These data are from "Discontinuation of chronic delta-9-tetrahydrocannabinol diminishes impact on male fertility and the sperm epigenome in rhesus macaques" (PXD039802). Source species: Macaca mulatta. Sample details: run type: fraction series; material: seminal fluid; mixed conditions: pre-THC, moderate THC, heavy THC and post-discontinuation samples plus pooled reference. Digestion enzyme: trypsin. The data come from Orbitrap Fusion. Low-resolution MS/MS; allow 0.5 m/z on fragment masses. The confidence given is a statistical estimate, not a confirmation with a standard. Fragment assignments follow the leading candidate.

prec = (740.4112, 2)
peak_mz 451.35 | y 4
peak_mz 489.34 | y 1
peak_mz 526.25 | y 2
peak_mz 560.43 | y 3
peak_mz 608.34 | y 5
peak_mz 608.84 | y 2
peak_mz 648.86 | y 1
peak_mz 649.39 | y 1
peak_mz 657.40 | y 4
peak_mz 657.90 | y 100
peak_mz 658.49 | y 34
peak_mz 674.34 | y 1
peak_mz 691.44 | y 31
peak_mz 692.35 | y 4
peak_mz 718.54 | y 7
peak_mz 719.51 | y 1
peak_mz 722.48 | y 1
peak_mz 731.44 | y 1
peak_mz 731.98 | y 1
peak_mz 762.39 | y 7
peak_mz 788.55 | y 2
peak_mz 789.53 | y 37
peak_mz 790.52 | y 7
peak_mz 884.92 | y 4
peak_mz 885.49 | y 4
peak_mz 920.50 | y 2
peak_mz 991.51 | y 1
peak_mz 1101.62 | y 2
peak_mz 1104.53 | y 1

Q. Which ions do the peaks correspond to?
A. y6 691.44, y7 +A 762.39, y9 +SA 920.50, b3 +[TMTpro]-ALA 560.43, b5 +SA 718.54, b6 +A 789.53, b9 +PSQ 1101.62, y6 13C 692.35, b5 13C 719.51, b6 13C 790.52

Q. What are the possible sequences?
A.
* [TMTpro]-ALASAAPSQNVF	99%

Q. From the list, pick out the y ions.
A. y6, y7 and y9.

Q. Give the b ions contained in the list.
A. b3, b5, b6 and b9.

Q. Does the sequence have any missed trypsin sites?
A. None.

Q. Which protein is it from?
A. Serpin family A member 5 (SERPINA5, A0A5F8AF89), residues 158 to 169; number of other genes with the same peptide: 1.